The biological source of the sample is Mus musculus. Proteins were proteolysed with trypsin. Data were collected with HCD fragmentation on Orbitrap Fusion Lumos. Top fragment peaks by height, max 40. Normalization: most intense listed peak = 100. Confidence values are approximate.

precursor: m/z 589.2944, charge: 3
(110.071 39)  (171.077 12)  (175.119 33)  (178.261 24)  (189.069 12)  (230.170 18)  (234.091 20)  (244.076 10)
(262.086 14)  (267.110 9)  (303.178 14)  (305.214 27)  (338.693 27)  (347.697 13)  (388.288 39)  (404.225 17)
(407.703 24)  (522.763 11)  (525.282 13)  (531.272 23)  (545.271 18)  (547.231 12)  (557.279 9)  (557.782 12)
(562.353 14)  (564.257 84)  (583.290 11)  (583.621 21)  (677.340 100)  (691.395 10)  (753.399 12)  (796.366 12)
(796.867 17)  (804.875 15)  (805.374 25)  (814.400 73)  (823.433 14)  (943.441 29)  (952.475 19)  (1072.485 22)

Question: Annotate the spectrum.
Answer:
y(1) 175.119
y(2) 303.178
y(3) 404.225
y(4) 564.257
y(5) 677.340
y(6) 814.400
y(6)++ 407.703
y(7) 943.441
y(8) 1072.485
b(2) 262.086
b(3)++ 347.697
b(4) 823.433
b(5) 952.475
b(6)++ 545.271
y(4)-NH3 547.231
b(2)-H2O 244.076
b(3)-H2O++ 338.693
a(2) 234.091
p-H2O+++ 583.290
p-NH3+++ 583.621
int. EH 267.110
int. K(tmtpro)E 562.353
int. K(tmtpro)EE 691.395
imm(H) 110.071
whole tag 305.214

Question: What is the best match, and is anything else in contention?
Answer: {"C(cam)TK(tmtpro)EEHLC(cam)TQR": 0.99}

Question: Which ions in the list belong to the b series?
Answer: b2, b3, b4, b5 and b6.

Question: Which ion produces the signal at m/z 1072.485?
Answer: That's y(8) at m/z 1072.485, in other words the last 8 residues (EEHLCTQR), charge 1+.

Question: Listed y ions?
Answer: y1, y2, y3, y4, y5, y6, y7 and y8.

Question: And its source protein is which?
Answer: Tropomyosin 3, related sequence 7 (Tpm3-rs7, D3Z2H9), residues 226 to 236 (not unique: other genes encoding it, 1).